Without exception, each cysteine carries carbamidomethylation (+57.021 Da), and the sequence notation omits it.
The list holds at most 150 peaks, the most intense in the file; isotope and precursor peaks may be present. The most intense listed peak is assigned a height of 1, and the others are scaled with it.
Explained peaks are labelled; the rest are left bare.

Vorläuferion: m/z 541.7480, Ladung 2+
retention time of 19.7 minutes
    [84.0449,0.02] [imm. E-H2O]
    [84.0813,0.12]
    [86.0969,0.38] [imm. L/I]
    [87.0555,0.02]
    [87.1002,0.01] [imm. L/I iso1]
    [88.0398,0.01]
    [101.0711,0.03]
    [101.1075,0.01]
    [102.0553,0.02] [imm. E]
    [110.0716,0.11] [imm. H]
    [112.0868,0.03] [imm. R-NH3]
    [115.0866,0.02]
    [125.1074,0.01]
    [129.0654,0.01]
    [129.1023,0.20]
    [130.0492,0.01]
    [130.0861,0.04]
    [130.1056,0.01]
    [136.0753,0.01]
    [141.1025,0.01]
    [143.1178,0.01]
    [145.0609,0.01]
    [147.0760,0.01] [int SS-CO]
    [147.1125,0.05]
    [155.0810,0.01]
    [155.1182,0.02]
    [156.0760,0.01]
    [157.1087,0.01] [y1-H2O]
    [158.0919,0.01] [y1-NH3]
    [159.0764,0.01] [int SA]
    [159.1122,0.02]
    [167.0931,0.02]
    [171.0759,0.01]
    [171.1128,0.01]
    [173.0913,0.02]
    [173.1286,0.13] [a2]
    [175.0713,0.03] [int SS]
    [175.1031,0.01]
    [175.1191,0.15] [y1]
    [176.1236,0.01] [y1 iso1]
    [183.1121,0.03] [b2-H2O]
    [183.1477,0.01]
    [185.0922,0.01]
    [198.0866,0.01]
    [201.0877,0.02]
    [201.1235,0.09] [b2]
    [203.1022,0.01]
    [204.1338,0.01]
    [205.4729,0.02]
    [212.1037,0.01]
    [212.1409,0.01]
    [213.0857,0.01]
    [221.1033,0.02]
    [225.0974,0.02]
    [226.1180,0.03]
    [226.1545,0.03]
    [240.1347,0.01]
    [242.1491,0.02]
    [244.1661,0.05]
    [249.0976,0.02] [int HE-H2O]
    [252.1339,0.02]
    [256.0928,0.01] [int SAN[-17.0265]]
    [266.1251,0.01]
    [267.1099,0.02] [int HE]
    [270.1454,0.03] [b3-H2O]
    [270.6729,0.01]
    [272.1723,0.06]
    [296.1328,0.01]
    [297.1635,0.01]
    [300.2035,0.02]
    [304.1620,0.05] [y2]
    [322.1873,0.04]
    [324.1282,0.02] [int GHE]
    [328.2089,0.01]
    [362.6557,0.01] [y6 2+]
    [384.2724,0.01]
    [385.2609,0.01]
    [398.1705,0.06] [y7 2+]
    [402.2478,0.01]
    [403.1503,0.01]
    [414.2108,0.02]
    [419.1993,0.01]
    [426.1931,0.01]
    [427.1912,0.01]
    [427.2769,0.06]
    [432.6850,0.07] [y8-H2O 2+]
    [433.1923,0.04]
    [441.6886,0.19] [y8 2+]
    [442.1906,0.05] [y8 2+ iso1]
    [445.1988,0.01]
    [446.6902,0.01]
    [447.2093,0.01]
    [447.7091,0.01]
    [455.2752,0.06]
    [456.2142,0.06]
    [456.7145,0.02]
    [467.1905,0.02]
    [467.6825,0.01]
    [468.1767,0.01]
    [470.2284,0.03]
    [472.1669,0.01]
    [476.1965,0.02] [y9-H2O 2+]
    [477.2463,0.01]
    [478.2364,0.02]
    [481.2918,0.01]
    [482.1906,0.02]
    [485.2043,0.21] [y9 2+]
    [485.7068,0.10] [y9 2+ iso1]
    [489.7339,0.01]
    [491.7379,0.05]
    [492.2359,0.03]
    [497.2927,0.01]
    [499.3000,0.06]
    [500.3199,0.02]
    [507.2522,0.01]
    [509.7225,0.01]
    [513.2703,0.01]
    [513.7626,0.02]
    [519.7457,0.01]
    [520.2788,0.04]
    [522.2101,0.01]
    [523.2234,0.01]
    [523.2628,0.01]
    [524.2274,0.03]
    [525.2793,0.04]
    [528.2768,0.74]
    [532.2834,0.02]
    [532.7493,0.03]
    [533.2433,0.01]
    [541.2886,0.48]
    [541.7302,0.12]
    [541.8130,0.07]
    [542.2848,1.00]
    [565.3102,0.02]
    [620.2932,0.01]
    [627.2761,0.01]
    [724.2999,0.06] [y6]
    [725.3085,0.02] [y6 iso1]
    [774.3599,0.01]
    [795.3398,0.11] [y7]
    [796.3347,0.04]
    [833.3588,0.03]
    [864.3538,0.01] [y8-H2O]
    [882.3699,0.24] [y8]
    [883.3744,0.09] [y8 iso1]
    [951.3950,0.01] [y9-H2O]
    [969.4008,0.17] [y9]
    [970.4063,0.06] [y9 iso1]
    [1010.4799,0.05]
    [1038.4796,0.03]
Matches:
  LSSAN[-17.0265]GHEER (0.75)
Measured neutral mass: 1081.481 Da

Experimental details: The biological source of the sample is Homo sapiens. Recorded for this sample: material: cells; extract: anti-Flag immunoprecipitation. Cleaved with trypsin. Acquired on Q Exactive HF with HCD.